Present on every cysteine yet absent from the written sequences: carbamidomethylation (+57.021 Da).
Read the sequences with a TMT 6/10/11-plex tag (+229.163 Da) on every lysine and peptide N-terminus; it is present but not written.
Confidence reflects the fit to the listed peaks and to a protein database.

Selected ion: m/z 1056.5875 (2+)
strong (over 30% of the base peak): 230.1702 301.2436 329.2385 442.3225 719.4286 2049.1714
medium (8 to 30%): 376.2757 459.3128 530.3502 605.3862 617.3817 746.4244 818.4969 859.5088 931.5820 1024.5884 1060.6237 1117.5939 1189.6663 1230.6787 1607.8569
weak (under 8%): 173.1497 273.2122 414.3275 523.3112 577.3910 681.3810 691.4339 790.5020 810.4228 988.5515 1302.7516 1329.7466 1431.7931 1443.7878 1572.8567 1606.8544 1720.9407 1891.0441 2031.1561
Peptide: VIYNVIEEIESAM(ox)K [confident, 99%]
Modified residues: oxidation on M13
Elemental formula: C89[13C]8H160N18[15N]2O29S
Explained intensity: 78%
Bonds covered: 12 of 13
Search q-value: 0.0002
Observed mass: 2111.160 Da
Order not fixed by the main ion series: S11-A12
Annotation:
329.2385: b1
230.1702: whole tag
442.3225: b2
719.4286: b4
301.2436: a1
818.4969: b5
605.3862: b3
376.2757: y1
617.3817: y4-CH4SO
459.3128: y2-CH4SO
931.5820: b6
1024.5884: prec-CH4SO²⁺
746.4244: y5-CH4SO
1189.6663: b8
1230.6787: y9-CH4SO
1117.5939: y8-CH4SO
1060.6237: b7
859.5088: y6-CH4SO
530.3502: y3-CH4SO
790.5020: a5
988.5515: y7-CH4SO
414.3275: a2
691.4339: a4
681.3810: y4
577.3910: a3
1302.7516: b9
1443.7878: y11-CH4SO
1606.8544: y12-CH4SO
1329.7466: y10-CH4SO
810.4228: y5
1431.7931: b10
523.3112: y2

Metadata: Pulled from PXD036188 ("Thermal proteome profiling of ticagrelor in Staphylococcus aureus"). The sample originates from Staphylococcus aureus. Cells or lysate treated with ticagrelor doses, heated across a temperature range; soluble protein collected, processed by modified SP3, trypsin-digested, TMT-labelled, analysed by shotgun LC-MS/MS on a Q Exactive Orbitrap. Recorded for this sample: tmt mix: ticagrelor doses and temperatures (2D thermal proteome profiling). Proteins were cut into peptides with trypsin. Instrument: Q Exactive.